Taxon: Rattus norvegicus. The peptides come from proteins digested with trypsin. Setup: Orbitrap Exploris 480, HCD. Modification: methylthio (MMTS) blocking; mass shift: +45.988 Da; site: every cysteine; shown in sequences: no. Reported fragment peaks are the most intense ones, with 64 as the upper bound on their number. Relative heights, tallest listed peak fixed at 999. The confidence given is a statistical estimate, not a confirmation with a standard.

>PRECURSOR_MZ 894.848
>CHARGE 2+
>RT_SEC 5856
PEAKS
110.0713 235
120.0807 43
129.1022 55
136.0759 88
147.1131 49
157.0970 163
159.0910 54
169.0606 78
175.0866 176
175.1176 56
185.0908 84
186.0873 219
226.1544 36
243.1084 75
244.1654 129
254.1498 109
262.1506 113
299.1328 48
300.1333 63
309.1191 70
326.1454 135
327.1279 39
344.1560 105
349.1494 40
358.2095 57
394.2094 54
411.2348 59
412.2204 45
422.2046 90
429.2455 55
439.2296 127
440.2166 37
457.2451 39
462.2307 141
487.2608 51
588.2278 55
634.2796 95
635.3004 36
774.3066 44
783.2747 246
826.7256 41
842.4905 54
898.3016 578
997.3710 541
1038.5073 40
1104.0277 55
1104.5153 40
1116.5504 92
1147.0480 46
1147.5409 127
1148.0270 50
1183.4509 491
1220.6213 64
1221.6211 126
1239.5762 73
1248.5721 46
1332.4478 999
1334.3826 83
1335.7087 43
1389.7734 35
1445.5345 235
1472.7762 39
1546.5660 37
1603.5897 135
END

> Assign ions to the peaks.
immonium W = 159.0910; b2-NH3 = 169.0606; y1 = 175.1176; b2 = 186.0873; b3 = 243.1084; y2 = 262.1506; b4-H2O = 326.1454; b4-NH3 = 327.1279; b4 = 344.1560; a5 = 429.2455; b5-H2O = 439.2296; b5-NH3 = 440.2166; b5 = 457.2451; y4 = 462.2307; b6-H2O = 588.2278; y6 = 634.2796; b7-H2O = 774.3066; y7 = 783.2747; y8 = 898.3016; y9 = 997.3710; y10 = 1183.4509; y11 = 1332.4478; y12 = 1445.5345; y13 = 1546.5660; y14 = 1603.5897

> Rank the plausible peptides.
GQGTICWVDCGDAESR - very strong